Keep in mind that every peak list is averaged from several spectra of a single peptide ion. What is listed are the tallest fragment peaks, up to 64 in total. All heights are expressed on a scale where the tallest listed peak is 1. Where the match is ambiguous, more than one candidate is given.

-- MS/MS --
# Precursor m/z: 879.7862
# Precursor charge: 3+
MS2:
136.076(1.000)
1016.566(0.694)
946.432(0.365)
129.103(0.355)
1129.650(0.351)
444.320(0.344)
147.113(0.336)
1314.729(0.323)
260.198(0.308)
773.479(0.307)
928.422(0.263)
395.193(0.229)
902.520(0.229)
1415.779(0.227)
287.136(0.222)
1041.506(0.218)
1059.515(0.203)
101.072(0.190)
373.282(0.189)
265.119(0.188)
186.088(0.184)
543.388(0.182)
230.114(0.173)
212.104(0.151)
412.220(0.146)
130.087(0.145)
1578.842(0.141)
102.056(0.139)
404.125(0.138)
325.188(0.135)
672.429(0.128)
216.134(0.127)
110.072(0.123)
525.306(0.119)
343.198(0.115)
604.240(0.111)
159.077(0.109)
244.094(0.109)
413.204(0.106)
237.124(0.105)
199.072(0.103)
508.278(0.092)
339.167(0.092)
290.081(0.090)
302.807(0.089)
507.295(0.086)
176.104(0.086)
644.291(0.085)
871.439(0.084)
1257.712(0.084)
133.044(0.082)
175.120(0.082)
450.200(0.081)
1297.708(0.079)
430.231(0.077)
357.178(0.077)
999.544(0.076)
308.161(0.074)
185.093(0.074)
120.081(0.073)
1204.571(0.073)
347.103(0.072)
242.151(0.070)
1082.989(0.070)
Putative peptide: QTISLGGC(+57.02)EIYTGQLNETEVALLK - almost certain
Modifications: carbamidomethylation on C8
Intensity explained: 86%
Bond coverage: 18 of 23
Residues the ladder does not order: Q1-T2, L5-E9
Ions assigned: y1 at 147.113; y2 at 260.198; y3 at 373.282; y4 at 444.320; y5 at 543.388; y6 at 672.429; y7 at 773.479; y8 at 902.520; y9 at 1016.566; y10 at 1129.650; y11 at 1257.712; y12 at 1314.729; y13 at 1415.779; y14 at 1578.842; b2 at 230.114; b3 at 343.198; b4 at 430.231; b9 at 946.432; b10 at 1059.515; y1-H2O at 129.103; y1-NH3 at 130.087; y9-NH3 at 999.544; y12-NH3 at 1297.708; b2-H2O at 212.104; b3-H2O at 325.188; b4-H2O at 412.220; b4-NH3 at 413.204; b5-H2O at 525.306; b9-H2O at 928.422; b10-H2O at 1041.506; b11-H2O at 1204.571; a1 at 101.072; int TG at 159.077; int GQ at 186.088; int YT-CO at 237.124; int QL at 242.151; int NE at 244.094; int YT at 265.119; int TGQ at 287.136; int C(+57.02)E at 290.081; int LNE-H2O at 339.167; int GC(+57.02)E at 347.103; int LNE at 357.178; int GGC(+57.02)E at 404.125; int YTGQ at 450.200; Imm-E at 102.056; Imm-C(cam) at 133.044; Imm-Y at 136.076

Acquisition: The sample is from Escherichia coli. Peptides were fragmented with HCD.